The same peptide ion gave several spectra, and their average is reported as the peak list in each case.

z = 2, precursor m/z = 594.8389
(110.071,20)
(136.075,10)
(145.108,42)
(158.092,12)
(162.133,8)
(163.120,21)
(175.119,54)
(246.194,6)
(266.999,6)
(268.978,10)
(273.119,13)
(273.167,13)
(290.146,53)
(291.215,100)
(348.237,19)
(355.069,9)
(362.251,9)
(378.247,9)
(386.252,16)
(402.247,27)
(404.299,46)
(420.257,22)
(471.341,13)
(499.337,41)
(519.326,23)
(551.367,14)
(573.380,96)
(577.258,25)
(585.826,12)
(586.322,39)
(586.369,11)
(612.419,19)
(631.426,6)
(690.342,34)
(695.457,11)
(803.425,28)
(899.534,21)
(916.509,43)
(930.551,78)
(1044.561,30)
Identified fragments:
mz,ion
145.108,whole tag
158.092,y1-NH3
175.119,y1
273.119,y2-NH3
273.167,b1
290.146,y2
386.252,b2
471.341,a3
499.337,b3
577.258,y5
586.322,prec-NH3^2
612.419,b4
690.342,y6
695.457,b5-H2O
803.425,y7
899.534,b7
916.509,y8
Possible identities:
- [iTRAQ4plex]-QLLLTADDR - 0.99
PTMs: an iTRAQ 4-plex tag on the N-terminus; Elemental formula: C48[13C]3H89N14[15N]O17; Explained intensity: 45%; Bonds covered: 6 of 8; Residues the ladder does not order: T5-D7

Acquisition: Species sampled: Plasmodium falciparum. The data were collected using HCD fragmentation.